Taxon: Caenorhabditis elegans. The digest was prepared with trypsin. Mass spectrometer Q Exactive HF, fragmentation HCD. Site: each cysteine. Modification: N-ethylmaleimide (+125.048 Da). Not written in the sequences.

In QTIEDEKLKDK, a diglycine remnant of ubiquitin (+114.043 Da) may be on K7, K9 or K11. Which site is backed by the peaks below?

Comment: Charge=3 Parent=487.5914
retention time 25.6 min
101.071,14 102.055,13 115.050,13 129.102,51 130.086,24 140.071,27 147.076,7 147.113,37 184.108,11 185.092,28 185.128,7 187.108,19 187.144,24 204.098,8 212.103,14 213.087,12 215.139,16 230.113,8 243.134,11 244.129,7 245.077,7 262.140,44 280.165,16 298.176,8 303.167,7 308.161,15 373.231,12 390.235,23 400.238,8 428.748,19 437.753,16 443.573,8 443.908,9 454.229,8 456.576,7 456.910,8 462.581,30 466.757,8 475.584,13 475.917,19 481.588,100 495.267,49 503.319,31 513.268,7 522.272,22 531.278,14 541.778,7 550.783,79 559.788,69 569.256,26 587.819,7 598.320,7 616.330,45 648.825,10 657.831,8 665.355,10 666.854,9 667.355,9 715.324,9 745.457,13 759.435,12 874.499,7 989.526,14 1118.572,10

Compatible with y3 at 390.235 and y4 at 503.319: K7. Not compatible: K9. For y1 at 147.113, y2 at 262.140 and y4 at 503.319, K7 gives a match and placement on K11 gives none. Site assignment: K7 (QTIEDEK[GG]LKDK).

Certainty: 99%
Ion assignments: [(101.071, "a1"), (102.055, "immonium E"), (129.102, "y1-H2O"), (130.086, "y1-NH3"), (147.113, "y1"), (187.108, "y3-NH3++"), (187.144, "internal TI-CO"), (212.103, "b2-H2O"), (213.087, "b2-NH3"), (215.139, "internal TI"), (230.113, "b2"), (243.134, "internal IE"), (244.129, "y2-H2O"), (245.077, "internal ED"), (262.140, "y2"), (373.231, "y5++"), (390.235, "y3"), (428.748, "y6-H2O++"), (437.753, "y6++"), (454.229, "b4-H2O"), (481.588, "prec-H2O+++"), (495.267, "y7++"), (503.319, "y4"), (550.783, "y8-H2O++"), (559.788, "y8++"), (569.256, "b5-H2O"), (616.330, "y9++"), (648.825, "b10-H2O++"), (657.831, "b10++"), (666.854, "y10++"), (667.355, "y10++ M+1"), (745.457, "y5"), (874.499, "y6"), (989.526, "y7"), (1118.572, "y8")]